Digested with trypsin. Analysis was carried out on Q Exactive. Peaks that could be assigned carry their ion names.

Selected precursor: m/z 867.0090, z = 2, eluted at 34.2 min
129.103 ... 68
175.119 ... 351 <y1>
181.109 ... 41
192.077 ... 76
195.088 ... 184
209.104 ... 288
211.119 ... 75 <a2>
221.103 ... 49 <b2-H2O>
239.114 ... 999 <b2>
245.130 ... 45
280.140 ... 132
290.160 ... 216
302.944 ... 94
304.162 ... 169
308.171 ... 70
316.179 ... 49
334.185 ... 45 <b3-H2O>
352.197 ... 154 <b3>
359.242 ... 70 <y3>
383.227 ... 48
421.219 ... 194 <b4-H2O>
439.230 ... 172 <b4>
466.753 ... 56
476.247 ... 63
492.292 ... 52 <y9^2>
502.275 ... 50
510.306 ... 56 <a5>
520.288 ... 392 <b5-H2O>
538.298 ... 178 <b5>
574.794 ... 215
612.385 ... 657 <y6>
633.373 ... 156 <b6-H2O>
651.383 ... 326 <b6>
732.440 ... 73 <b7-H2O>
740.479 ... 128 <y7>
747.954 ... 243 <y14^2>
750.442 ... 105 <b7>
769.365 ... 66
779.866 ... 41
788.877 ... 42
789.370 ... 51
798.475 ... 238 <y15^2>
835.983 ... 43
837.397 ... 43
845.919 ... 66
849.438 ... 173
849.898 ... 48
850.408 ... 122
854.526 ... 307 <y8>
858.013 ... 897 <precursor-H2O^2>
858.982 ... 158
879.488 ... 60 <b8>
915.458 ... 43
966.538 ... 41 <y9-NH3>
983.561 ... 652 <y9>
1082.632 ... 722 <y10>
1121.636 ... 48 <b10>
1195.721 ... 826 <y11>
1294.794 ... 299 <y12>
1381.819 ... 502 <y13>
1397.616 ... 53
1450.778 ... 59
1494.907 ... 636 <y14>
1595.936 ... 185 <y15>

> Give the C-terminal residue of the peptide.
Arginine, R.

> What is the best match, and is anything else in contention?
HTLSVLVENKPGVLAR (confidence 99%)

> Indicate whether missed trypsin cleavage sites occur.
Zero missed sites.

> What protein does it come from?
Acetolactate synthase small subunit (ilvH, Q0RDI7), residues 4 to 19.

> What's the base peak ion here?
The peak at m/z 239.114 belongs to b2, i.e. the first 2 residues (HT), charge 1+.